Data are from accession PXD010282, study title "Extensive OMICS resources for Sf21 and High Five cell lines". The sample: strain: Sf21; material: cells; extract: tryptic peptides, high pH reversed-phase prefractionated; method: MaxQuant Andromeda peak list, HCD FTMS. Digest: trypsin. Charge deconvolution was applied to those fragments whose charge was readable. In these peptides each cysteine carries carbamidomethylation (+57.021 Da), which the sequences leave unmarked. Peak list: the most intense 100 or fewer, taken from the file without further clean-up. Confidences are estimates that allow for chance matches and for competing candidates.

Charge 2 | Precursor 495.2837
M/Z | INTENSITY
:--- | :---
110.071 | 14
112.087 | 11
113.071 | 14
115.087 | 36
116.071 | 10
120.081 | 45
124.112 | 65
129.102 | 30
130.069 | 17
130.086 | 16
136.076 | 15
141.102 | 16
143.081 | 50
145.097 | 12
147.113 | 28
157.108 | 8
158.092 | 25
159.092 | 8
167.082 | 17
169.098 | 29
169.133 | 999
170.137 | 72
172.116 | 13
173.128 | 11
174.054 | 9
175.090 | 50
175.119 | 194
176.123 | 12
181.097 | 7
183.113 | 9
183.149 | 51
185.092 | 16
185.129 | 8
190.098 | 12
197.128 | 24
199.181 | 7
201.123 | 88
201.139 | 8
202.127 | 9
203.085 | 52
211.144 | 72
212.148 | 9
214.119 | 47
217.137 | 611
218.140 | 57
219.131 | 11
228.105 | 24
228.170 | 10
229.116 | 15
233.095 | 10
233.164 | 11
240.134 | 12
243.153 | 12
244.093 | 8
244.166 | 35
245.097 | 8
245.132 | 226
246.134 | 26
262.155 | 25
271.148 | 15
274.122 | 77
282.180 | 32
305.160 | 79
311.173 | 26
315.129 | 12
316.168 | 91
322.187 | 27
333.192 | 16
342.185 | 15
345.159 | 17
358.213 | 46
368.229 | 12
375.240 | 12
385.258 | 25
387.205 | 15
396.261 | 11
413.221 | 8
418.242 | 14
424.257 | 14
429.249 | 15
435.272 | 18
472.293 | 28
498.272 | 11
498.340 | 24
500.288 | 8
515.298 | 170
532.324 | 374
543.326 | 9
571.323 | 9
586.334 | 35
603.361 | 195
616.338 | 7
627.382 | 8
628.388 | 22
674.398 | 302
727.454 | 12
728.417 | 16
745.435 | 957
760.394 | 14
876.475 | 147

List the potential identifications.
- LMAAAPLFR (confidence 99%)

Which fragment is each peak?
| m/z | ion |
|---|---|
| 745.435 | y7 |
| 217.137 | a2 |
| 532.324 | y4 |
| 674.398 | y6 |
| 245.132 | b2 |
| 603.361 | y5 |
| 175.119 | y1 |
| 515.298 | y4-NH3 |
| 876.475 | y8 |
| 316.168 | b3 |
| 305.160 | y2-NH3 |
| 274.122 | internal MAA |
| 211.144 | internal PL |
| 218.140 | a2 isotope |
| 203.085 | internal MA |
| 183.149 | internal PL-CO |
| 143.081 | internal AA |
| 175.090 | internal MA-CO |
| 214.119 | internal AAA |
| 358.213 | internal PLF |
| 120.081 | F immonium |
| 115.087 | internal AA-CO |
| 586.334 | y5-NH3 |
| 282.180 | internal APL |
| 169.098 | internal AP |
| 322.187 | y2 |
| 311.173 | internal AAAP |
| 246.134 | b2 isotope |
| 158.092 | y1-NH3 |
| 435.272 | y3 |
| 345.159 | internal MAAA |
| 141.102 | internal AP-CO |
| 387.205 | b4 |
| 429.249 | internal APLF |
| 418.242 | y3-NH3 |
| 240.134 | internal AAP |
| 176.123 | y1 isotope |
| 112.087 | R-NH3 immonium |
| 212.148 | internal PL isotope |
| 157.108 | y1-H2O |

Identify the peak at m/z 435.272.
Ion: y3. m/z: 435.272. Corresponds to the last 3 residues (LFR), charge 1+.

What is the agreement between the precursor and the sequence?
The m/z should be 495.2837 in theory, so the error is 0.0 ppm.